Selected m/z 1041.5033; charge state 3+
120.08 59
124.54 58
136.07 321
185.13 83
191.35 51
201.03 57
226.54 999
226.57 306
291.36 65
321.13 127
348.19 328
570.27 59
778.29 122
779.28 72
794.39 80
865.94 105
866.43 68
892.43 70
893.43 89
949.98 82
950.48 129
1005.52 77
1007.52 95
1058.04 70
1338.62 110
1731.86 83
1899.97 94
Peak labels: 120.08 is imm. F; 136.07 is imm. Y; 185.13 is b2; 348.19 is b3; 865.94 is y16²⁺; 892.43 is y8; 949.98 is y18²⁺; 950.48 is y18²⁺+i; 1005.52 is y9; 1338.62 is y25²⁺
Likeliest peptide: AIYVPADDYTDPAPATTFAHLDATTELSR
Certainty: fairly high, 90%
Monoisotopic mass: 3121.4880 Da
Mass error: +0.0 ppm
Explained intensity: 35%
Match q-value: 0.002
Measured neutral mass: 3121.488 Da
Specificity: one end was not made by the enzyme

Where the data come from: Digestion protease: trypsin. The instrument in this experiment was Orbitrap Exploris 480; ions were fragmented by HCD.